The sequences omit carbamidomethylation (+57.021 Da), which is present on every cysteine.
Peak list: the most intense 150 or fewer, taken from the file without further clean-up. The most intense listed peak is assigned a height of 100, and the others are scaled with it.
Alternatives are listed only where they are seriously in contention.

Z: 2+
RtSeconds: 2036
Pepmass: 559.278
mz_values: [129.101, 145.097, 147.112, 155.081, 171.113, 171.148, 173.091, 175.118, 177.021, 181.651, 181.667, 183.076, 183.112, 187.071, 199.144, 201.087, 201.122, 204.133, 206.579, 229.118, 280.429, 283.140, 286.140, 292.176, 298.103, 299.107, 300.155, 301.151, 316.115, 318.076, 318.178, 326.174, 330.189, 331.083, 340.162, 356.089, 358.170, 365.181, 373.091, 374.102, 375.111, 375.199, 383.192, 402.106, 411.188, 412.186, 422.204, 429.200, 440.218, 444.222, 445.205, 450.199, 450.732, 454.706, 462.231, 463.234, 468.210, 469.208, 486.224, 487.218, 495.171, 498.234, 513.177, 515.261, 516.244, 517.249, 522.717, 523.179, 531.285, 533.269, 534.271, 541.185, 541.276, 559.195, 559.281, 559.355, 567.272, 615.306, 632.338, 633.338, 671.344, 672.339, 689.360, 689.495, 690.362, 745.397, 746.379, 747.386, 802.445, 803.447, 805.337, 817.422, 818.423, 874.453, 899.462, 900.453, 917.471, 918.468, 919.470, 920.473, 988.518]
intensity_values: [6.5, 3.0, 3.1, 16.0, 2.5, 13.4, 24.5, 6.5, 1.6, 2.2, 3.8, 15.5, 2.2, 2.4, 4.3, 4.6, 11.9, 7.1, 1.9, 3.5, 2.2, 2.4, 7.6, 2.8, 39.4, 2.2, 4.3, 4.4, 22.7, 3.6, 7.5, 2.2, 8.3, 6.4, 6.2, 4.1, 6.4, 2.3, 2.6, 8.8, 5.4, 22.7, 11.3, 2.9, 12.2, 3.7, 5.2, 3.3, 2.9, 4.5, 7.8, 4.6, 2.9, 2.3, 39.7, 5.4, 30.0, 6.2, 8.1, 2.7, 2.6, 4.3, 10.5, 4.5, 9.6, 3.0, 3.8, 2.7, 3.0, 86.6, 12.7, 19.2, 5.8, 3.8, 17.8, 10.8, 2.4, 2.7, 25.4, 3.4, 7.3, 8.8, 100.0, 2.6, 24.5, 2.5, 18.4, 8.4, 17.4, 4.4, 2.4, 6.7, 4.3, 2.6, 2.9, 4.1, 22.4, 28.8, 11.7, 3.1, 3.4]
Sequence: EADLGVASGNGK [0.99]
Modified residues: none | Formula: C45H76N14O19 | Monoisotopic mass: 1116.5411 Da | Share of listed intensity explained: 69% | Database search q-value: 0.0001 | Source protein: 4-hydroxy-3-methylbut-2-en-1-yl diphosphate synthase (flavodoxin) (ispG, P9WKG3) | Order not fixed by the main ion series: none
Peaks accounted for: 147.112 y1, 204.133 y2, 318.178 y3, 375.199 y4, 462.231 y5, 533.269 y6, 632.338 y7, 689.360 y8, 802.445 y9, 917.471 y10, 988.518 y11, 201.087 b2, 316.115 b3, 429.200 b4, 486.224 b5, 129.101 y1-H2O, 301.151 y3-NH3, 358.170 y4-NH3, 444.222 y5-H2O, 445.205 y5-NH3, 515.261 y6-H2O, 516.244 y6-NH3, 615.306 y7-NH3, 671.344 y8-H2O, 672.339 y8-NH3, 899.462 y10-H2O, 900.453 y10-NH3, 183.076 b2-H2O, 298.103 b3-H2O, 411.188 b4-H2O, 468.210 b5-H2O, 567.272 b6-H2O, 173.091 a2, 559.281 precursor++, 171.113 int. LG, 187.071 int. AD, 201.122 int. DL-CO, 229.118 int. DL, 286.140 int. DLG, 300.155 int. ADL, 299.107 b3-H2O M+1, 463.234 y5 M+1, 469.208 b5-H2O M+1, 517.249 y6-NH3 M+1, 534.271 y6 M+1, 633.338 y7 M+1, 690.362 y8 M+1, 803.447 y9 M+1

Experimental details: Origin (species): Mycobacterium tuberculosis H37Rv. Protease: trypsin. Run on Orbitrap Eclipse.